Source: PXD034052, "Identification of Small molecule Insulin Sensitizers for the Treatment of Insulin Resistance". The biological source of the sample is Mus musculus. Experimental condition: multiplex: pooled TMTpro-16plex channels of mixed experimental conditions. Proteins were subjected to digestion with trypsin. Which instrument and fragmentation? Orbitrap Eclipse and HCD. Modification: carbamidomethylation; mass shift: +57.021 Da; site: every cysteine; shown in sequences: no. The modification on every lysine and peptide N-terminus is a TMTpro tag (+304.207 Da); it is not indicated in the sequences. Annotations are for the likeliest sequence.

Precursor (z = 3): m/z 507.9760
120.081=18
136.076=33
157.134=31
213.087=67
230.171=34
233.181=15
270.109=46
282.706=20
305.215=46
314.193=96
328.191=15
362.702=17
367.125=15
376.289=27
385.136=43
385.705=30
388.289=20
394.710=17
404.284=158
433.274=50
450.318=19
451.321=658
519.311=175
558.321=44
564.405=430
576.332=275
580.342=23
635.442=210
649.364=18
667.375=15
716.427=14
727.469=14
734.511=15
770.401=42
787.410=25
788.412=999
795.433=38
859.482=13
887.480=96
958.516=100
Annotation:
y1	451.32
y2	564.41
y2^2	282.71
y3	635.44
y4	734.51
b1	404.28
b2	519.31
b3	576.33
b5	788.41
b6	887.48
b7	958.52
b3-18	558.32
b5-18	770.40
a1	376.29
a6	859.48
internal PD	213.09
internal DGP	270.11
internal DGPD	385.14
cleaved tag	305.22
Top hit: VDGPDVALK, probability 0.99
Mods: only the fixed ones | Mass error: +0.2 ppm | Share of listed intensity explained: 86% | Protein: Protein transport protein Sec31A (Sec31a, Q3UPL0) | Position in protein: 510-518 | Precursor neutral mass: 1520.906 Da | Order taken from the database: P4-D5